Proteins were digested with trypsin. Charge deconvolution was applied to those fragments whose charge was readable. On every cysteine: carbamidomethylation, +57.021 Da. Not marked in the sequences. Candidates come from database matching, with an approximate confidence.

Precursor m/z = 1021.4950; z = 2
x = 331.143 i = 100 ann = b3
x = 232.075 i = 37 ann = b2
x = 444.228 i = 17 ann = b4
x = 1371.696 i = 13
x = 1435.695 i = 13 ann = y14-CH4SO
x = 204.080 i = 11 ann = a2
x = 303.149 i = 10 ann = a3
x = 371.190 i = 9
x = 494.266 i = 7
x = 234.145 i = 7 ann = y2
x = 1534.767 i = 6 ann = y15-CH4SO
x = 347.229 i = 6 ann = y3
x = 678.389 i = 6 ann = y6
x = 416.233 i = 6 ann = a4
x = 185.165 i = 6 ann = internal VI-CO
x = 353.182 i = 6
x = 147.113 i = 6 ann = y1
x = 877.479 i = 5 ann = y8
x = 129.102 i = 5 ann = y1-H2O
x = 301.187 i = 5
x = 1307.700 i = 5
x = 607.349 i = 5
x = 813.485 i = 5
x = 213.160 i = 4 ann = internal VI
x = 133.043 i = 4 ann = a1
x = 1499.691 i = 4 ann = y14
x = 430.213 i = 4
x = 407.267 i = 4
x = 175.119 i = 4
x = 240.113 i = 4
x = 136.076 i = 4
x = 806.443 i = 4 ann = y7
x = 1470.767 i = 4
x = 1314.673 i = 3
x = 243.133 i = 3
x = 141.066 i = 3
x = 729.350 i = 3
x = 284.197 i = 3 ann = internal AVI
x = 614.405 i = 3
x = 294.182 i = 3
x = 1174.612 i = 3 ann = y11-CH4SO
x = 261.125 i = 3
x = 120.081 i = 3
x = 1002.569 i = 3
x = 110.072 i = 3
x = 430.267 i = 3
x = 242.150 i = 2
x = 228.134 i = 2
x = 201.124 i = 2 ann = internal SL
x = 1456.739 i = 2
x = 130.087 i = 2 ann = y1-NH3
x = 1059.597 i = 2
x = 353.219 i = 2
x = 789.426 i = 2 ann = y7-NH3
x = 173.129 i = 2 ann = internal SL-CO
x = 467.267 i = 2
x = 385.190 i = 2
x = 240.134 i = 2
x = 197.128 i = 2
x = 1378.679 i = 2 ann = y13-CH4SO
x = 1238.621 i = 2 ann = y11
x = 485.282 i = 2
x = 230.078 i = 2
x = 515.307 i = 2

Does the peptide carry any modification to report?
Yes, oxidation on M8 and oxidation on M10.

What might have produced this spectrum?
1. CAVIVGGM[Oxidation]DM[Oxidation]VAQSLMLSK, confident

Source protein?
RNA helicase (LOC113492045, A0A7E5VA26, Trichoplusia ni), residues 140 to 158.

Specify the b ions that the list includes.
b2, b3 and b4.

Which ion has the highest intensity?
What appears at m/z 331.143 is b3, namely the first 3 residues (CAV), charge 1+.

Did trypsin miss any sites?
Missed cleavages: none.